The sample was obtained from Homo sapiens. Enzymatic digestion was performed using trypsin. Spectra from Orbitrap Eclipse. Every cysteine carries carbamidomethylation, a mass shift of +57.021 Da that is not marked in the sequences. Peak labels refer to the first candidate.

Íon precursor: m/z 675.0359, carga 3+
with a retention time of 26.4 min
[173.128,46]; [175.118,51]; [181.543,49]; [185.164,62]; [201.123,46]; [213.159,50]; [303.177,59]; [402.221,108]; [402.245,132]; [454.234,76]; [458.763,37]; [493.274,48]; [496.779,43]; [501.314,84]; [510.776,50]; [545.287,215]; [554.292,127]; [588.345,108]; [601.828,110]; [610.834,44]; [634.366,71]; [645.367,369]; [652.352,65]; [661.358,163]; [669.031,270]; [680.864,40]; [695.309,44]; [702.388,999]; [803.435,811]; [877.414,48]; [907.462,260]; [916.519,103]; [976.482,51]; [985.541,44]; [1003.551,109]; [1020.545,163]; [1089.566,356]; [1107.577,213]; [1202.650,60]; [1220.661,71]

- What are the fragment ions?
  175.118 [y(1)]; 303.177 [y(2)]; 402.245 [y(3)]; 501.314 [y(4)]; 588.345 [y(5)]; 645.367 [y(6)]; 702.388 [y(7)]; 803.435 [y(8)]; 402.221 [y(8) 2+]; 916.519 [y(9)]; 458.763 [y(9) 2+]; 1003.551 [y(10)]; 213.159 [b(2)]; 634.366 [b(6)]; 907.462 [b(9)]; 454.234 [b(9) 2+]; 1020.545 [b(10)]; 510.776 [b(10) 2+]; 1107.577 [b(11)]; 554.292 [b(11) 2+]; 1220.661 [b(12)]; 610.834 [b(12) 2+]; 661.358 [b(13) 2+]; 985.541 [y(10)-H2O]; 493.274 [y(10)-H2O 2+]; 1089.566 [b(11)-H2O]; 545.287 [b(11)-H2O 2+]; 1202.650 [b(12)-H2O]; 601.828 [b(12)-H2O 2+]; 652.352 [b(13)-H2O 2+]; 680.864 [b(14)-H2O 2+]; 185.164 [a(2)]; 669.031 [parent-H2O 3+]; 173.128 [int(IS-CO)]; 201.123 [int(IS)]

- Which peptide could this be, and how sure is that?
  {"LVANHVASDISLTGGSVVQR": "99%"}

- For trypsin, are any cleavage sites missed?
  Zero missed sites.

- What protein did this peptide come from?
  Protein sel-1 homolog 1 (SEL1L, Q9UBV2), residues 320 to 339.

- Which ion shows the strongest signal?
  The peak at m/z 702.388 is y(7): the last 7 residues (GGSVVQR), charge 1+.

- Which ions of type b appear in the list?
  b2, b6, b9, b10, b11, b12 and b13.